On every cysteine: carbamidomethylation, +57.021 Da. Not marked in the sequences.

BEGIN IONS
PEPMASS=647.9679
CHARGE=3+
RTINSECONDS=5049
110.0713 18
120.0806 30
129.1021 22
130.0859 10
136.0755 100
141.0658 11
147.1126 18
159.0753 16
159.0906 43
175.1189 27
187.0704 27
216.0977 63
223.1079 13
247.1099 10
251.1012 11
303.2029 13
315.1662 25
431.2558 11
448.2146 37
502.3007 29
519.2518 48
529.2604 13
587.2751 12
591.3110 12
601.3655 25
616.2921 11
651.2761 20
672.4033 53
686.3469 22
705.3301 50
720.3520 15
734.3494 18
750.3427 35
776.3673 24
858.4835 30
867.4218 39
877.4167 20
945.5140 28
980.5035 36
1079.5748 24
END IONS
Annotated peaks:
175.1189  y1
448.2146  y4
519.2518  y5
705.3301  y6
776.3673  y7
877.4167  y8
529.2604  b5
616.2921  b6
216.0977  y4-NH3++
120.0806  imm. F
159.0906  imm. W
Candidate sequences:
1. KDDGISFSSQTAWAGSER, probability 0.90
Modifications: none
Chemical formula: C82H124N24O31
Precursor error: -2.3 ppm
Backbone bonds with an ion: 8 of 17
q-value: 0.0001
Species: Mus musculus
Precursor neutral mass: 1940.882 Da
Residues the ladder does not order: K1-I5, F7-Q10, G15-E17
Looks chimeric with: GEYSWAVAQGVK [z=2] - y1 147.1126, b2 187.0704, y3 303.2029, y5 502.3007, y6 601.3655, y7 672.4033, y8 858.4835, y9 945.5140

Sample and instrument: Taxon: Mus musculus. The enzyme used for digestion was trypsin. Fragment spectra were generated by HCD and measured on Orbitrap Exploris 480.